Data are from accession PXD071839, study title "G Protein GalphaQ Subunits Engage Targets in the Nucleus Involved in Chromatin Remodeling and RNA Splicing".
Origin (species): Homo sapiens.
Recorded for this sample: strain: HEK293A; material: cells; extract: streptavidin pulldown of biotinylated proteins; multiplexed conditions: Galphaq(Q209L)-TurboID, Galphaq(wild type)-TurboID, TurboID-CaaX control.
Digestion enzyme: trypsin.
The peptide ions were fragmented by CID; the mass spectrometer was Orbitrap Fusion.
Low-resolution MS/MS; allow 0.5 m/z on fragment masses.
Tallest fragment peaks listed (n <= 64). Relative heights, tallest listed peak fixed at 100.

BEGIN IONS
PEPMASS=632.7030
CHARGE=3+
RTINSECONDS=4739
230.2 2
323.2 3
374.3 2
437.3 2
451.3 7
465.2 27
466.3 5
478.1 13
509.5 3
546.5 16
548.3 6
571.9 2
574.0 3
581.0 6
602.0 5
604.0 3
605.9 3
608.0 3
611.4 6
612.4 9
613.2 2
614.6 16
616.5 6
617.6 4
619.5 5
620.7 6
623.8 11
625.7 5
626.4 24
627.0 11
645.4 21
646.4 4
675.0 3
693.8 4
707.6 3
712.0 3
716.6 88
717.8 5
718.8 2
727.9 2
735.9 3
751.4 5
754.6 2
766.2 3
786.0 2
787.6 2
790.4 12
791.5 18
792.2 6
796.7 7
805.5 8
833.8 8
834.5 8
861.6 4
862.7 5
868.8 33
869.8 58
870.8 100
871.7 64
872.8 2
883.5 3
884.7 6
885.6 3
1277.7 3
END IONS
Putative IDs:
1. (tmtpro)-C(cam)PPK(tmtpro)C(cam)PPK(tmtpro)	99%
PTMs: a TMTpro tag on the N-terminus, carbamidomethylation on C1, a TMTpro tag on K4, carbamidomethylation on C5 and a TMTpro tag on K8 | Mass error: -3.7 ppm | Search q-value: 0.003
Peak identities: y_3^2 323.2, a_1 437.3, y_1 451.3, b_1 465.2, b_1 13C 466.3, y_7^3 478.1, b_4^2 546.5, y_2 548.3, y_5^2 619.5, b_5^2 626.4, y_3 645.4, y_3 13C 646.4, b_6^2 675.0, y_7^2 716.6, y_4 805.5